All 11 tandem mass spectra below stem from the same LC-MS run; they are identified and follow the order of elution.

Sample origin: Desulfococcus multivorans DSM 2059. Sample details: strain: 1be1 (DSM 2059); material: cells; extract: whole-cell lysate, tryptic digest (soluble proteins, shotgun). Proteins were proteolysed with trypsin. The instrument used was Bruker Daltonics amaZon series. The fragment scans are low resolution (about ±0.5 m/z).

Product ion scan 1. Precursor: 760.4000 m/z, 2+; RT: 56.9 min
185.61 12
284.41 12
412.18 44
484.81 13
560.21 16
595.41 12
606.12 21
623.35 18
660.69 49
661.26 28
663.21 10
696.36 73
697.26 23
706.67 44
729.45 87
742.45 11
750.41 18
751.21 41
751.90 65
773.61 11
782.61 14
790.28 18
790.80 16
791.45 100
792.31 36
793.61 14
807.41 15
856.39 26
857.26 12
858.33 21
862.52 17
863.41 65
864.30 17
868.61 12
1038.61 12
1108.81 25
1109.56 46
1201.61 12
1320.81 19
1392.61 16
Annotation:
y5 623.35
y7 791.45
y8 862.52
y10 1108.81
y12 1320.81
y12(2+) 660.69
y13(2+) 696.36
b4 412.18
b7 729.45
parent-H2O(2+) 751.21
y7+i 792.31
Top hit: KAPDFVAPAYQQGK 90%
Mods: none | Molecular formula: C70H106N18O20 | Monoisotopic mass: 1518.7831 Da | Residues whose order the peaks leave open: P3-D4, F5-V6, P8-A9, Y10-K14

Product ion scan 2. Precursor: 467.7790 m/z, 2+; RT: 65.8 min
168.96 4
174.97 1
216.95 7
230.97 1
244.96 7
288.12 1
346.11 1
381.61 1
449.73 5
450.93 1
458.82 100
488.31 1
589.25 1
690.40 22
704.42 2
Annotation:
y2 288.12
y6 690.40
b2 244.96
a2 216.95
parent-H2O(2+) 458.82
Top hit: IMTTSLIR 99%
Mods: none | Molecular formula: C40H75N11O12S | Monoisotopic mass: 933.5317 Da | Residues whose order the peaks leave open: I1-M2, T3-L6, I7-R8

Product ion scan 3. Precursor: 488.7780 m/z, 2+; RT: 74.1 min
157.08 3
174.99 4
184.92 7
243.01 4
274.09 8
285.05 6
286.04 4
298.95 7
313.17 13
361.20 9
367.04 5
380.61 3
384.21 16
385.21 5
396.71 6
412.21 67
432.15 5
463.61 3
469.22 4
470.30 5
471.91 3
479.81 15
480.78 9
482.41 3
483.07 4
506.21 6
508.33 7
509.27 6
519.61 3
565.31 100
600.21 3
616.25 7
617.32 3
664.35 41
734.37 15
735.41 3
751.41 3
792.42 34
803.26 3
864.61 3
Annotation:
y1 174.99
y2 274.09
y3 361.20
y4 508.33
y5 565.31
y6 664.35
y8 792.42
y8(2+) 396.71
b4 313.17
b5 412.21
b6 469.22
b7 616.25
a5 384.21
parent-H2O(2+) 479.81
b7+i 617.32
Top hit: IAGAVGFSVR 99%
Mods: none | Molecular formula: C44H73N13O12 | Monoisotopic mass: 975.5502 Da | Residues whose order the peaks leave open: I1-A2, G3-A4

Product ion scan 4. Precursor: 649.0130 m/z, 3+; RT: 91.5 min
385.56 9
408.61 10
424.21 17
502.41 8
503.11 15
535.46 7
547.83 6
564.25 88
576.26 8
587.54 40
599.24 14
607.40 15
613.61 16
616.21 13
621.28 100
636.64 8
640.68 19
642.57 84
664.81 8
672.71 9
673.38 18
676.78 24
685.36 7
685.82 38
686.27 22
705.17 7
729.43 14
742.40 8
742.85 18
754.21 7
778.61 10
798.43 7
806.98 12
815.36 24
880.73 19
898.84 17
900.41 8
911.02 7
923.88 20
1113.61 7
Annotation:
y8(2+) 385.56
y11(2+) 535.46
y12(2+) 564.25
y13(2+) 621.28
y14(2+) 685.82
y18(2+) 923.88
y18(3+) 616.21
b5 576.26
b6 705.17
b18(2+) 900.41
Top hit: VSFEIENGDKGPAAANVVK 90%
Mods: none | Molecular formula: C85H137N23O29 | Monoisotopic mass: 1943.9953 Da | Residues whose order the peaks leave open: S2-I5, D9-G11, P12-V18

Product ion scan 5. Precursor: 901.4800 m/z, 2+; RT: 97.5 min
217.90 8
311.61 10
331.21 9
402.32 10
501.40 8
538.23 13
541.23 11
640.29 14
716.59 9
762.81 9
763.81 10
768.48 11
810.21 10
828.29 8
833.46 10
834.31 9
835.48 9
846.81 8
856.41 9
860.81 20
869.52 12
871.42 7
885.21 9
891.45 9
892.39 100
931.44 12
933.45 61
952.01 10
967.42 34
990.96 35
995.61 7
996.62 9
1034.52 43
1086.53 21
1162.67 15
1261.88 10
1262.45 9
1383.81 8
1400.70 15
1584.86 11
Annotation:
y3 331.21
y4 402.32
y5 501.40
y7 716.59
y9 933.45
y10 1034.52
y11 1162.67
y12 1261.88
b5 541.23
b6 640.29
b7 768.48
b8 869.52
b10 1086.53
b13 1400.70
b15 1584.86
y16-H2O(2+) 835.48
b13-NH3 1383.81
parent-H2O(2+) 892.39
Top hit: NDVLVVQTGC[+57.0215]SQVALAK 99%
Mods: carbamidomethylation on C10 | Molecular formula: C76H132N22O26S | Monoisotopic mass: 1800.9404 Da | Residues whose order the peaks leave open: N1-V5, G9-C10, S11-Q12, A16-K17

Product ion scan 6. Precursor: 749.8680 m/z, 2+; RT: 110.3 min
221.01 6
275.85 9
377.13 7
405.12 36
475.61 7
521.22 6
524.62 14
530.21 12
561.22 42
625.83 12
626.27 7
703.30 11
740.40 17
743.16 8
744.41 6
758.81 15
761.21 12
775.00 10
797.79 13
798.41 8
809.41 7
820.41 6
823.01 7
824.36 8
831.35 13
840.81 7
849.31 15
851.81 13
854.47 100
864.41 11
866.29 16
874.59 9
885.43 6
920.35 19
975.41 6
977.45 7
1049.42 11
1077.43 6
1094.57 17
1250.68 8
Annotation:
y2 275.85
y5 561.22
y7 703.30
y12 1250.68
y12(2+) 625.83
b8-H2O 849.31
b9-H2O 920.35
b10-H2O 977.45
a2 221.01
a4 377.13
y3 or b4 405.12
y10 or b11 1094.57
Top hit: TFGVFDEAAGVETR 90%
Mods: none | Molecular formula: C66H99N17O23 | Monoisotopic mass: 1497.7100 Da | Residues whose order the peaks leave open: T1-F2, G3-E7, G10-E12, T13-R14

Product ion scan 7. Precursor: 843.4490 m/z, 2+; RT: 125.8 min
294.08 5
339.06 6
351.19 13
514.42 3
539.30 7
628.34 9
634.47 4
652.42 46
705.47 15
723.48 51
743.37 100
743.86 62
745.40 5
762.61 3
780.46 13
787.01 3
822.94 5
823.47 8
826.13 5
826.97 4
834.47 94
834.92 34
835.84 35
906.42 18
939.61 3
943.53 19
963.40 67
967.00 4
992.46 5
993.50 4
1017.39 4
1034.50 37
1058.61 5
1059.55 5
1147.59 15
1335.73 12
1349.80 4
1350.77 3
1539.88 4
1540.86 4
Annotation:
y2 294.08
y3 351.19
y4 514.42
y5 628.34
y6 743.37
y7 906.42
y8 963.40
y9 1034.50
y10 1147.59
y13(2+) 743.86
y14(2+) 787.01
b5 539.30
b6 652.42
b7 723.48
b8 780.46
b9 943.53
b10 1058.61
b12 1335.73
b14 1539.88
y9-NH3 1017.39
b6-H2O 634.47
b7-H2O 705.47
b8-H2O 762.61
parent-H2O(2+) 834.47
b14+i 1540.86
Top hit: LSPQLIAGYDNYGFK 99%
Mods: none | Molecular formula: C79H116N18O23 | Monoisotopic mass: 1684.8461 Da | Residues whose order the peaks leave open: P3-L5

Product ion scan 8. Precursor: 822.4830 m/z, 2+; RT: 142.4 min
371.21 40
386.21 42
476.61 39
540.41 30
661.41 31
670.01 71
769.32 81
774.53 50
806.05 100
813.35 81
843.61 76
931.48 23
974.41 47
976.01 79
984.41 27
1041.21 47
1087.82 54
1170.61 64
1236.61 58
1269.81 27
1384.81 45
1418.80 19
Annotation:
y4 476.61
y6 661.41
y7 774.53
y9 974.41
y10 1087.82
b13 1269.81
b14 1384.81
parent-H2O(2+) 813.35
Top hit: ILADSGLSLINATDLK 90%
Mods: none | Molecular formula: C72H126N18O25 | Monoisotopic mass: 1642.9142 Da | Residues whose order the peaks leave open: I1-G6, S8-L9, N11-A12, L15-K16

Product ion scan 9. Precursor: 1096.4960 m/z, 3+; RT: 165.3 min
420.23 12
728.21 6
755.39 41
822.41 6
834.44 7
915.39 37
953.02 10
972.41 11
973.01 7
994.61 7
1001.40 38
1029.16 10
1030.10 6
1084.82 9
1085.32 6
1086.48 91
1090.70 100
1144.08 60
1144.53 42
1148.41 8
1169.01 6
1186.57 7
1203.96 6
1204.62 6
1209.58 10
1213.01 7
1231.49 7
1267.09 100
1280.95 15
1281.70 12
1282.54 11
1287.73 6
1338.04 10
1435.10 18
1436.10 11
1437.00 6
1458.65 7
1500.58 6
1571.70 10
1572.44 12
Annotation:
y4 420.23
y7 755.39
y9 1001.40
y11 1231.49
y13 1458.65
y19(2+) 1148.41
y21(2+) 1280.95
b7 728.21
b11 1287.73
b15(2+) 915.39
b16(2+) 972.41
b17(2+) 1029.16
b18(2+) 1086.48
b19(2+) 1144.08
b20(2+) 1209.58
b21(2+) 1267.09
b24(2+) 1435.10
b25(2+) 1500.58
parent-H2O(3+) 1090.70
Top hit: GMELLAIHQYMNQHYNLDDMDYGDMAAK 90%
Mods: none | Molecular formula: C141H211N37O46S4 | Monoisotopic mass: 3286.4192 Da | Residues whose order the peaks leave open: G1-I7, H8-Q9, Y10-M11, N12-Y15, Y22-D24, A26-K28

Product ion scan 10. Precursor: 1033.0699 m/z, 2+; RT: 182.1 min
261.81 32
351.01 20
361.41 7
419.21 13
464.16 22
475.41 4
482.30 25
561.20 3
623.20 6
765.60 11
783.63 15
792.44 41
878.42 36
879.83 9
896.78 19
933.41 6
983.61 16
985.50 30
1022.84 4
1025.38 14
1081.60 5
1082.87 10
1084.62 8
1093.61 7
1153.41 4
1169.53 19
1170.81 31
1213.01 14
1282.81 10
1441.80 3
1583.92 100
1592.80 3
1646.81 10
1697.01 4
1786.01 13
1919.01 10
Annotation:
y2 261.81
y3 361.41
y9 985.50
y10 1082.87
y11 1169.53
y12 1282.81
y15 1583.92
y15(2+) 792.44
y16 1697.01
b5 482.30
b9 896.78
b10 983.61
b19 1919.01
b4-H2O 351.01
b5-H2O 464.16
b6-H2O 561.20
b8-H2O 765.60
b9-H2O 878.42
b18-H2O 1786.01
b8 or y15-H2O(2+) 783.63
Top hit: LGPTLPGFLSPNVAQVLVDK 90%
Mods: none | Molecular formula: C96H157N23O27 | Monoisotopic mass: 2064.1619 Da | Residues whose order the peaks leave open: L1-T4, P6-F8, N12-L17

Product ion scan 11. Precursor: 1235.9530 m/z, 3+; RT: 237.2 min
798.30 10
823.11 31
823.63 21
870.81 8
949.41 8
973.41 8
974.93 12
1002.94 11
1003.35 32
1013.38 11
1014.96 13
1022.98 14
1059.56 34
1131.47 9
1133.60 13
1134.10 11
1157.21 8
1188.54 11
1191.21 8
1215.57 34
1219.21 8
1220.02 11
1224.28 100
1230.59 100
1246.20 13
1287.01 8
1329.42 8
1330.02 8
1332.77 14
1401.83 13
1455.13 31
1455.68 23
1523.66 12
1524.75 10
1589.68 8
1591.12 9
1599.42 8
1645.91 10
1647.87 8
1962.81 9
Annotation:
y7 949.41
y13(2+) 823.11
y17(2+) 1003.35
y18(2+) 1059.56
y21(2+) 1246.20
y26(2+) 1455.13
y27(2+) 1523.66
y29(2+) 1645.91
y30(3+) 1131.47
b8 798.30
b13 1215.57
b26(2+) 1329.42
b30(2+) 1591.12
y11-H2O 1401.83
b18-H2O(2+) 870.81
b21-NH3(2+) or b21-H2O(2+) 1022.98
Top hit: GSGITNMHGSTGDIIFLGTTTPQLEEVFFELTHR 90%
Mods: none | Molecular formula: C164H253N43O53S | Monoisotopic mass: 3704.8145 Da | Residues whose order the peaks leave open: G1-I4, N6-M7, G9-D13, I14-F16, G18-T21, P22-E26, F28-E30, L31-R34